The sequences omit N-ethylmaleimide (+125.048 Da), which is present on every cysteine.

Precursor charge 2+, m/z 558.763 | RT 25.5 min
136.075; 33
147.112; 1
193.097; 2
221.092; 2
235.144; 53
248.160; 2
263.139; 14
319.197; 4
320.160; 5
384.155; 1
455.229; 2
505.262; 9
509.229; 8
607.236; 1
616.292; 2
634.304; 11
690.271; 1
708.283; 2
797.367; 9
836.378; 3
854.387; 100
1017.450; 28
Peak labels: 147.112 [y1 +K]; 248.160 [y2 +T]; 319.197 [y3 +A]; 505.262 [y5 +GE]; 634.304 [y6 +E]; 797.367 [y7 +Y]; 854.387 [y8 +G]; 1017.450 [y9 +Y]; 509.229 [y9^2]; 263.139 [b2 +VY]; 320.160 [b3 +G]; 616.292 [y6-18]; 836.378 [y8-18]; 235.144 [a2]; 193.097 [int. YG-28]; 221.092 [int. YG]; 384.155 [int. YGY]; 136.075 [imm Y]
What it could be:
- VYGYEGEATK, probability 99%
PTMs: none | Neutral mass: 1115.511 Da | Stretches of unproven order: G6-E7

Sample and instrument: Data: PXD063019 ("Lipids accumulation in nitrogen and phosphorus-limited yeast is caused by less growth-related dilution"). The study covers Yarrowia lipolytica and Rhodotorula toruloides. Experimental condition: strain: IFO0880; material: cells; method: label-free data-dependent acquisition, Orbitrap Fusion Lumos. Protease: trypsin. The technique used to fragment the peptides was HCD.